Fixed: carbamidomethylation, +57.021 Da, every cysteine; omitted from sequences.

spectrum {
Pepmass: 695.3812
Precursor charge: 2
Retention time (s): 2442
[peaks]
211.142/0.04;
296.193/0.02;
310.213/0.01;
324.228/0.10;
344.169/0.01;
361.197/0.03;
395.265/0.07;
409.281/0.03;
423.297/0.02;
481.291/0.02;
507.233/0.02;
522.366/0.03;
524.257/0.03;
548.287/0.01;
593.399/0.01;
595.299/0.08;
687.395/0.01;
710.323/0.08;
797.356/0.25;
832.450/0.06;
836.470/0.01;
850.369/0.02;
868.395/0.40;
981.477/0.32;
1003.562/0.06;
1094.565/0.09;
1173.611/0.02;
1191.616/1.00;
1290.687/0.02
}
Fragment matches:
211.142: internal PL
296.193: b3
310.213: internal VPL
324.228: internal PLI
344.169: y2-NH3
361.197: y2
395.265: internal PLIA
409.281: b4
423.297: internal VPLI
507.233: y3-NH3
522.366: b5
524.257: y3
593.399: b6
595.299: y4
710.323: y5
797.356: y6
868.395: y7
981.477: y8
1094.565: y9
1173.611: y10-H2O
1191.616: y10
1290.687: y11
Top candidate: VVPLIASDAYWR [99%]
PTMs: none
Intensity explained: 93%
Bond coverage: 10 of 11
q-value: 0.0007
Protein match: Deoxyhypusine synthase-like protein (CC_0359, Q9AB72)
Taxon: Caulobacter vibrioides
Specificity: one end was not made by the enzyme
Residues the ladder does not order: W11-R12

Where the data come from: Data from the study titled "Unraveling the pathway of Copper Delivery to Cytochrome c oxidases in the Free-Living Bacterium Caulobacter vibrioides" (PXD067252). Species of origin: Caulobacter vibrioides NA1000. Sample details: strain: NA1000; material: whole cells. The enzyme used for digestion was trypsin. Source instrument: timsTOF Pro.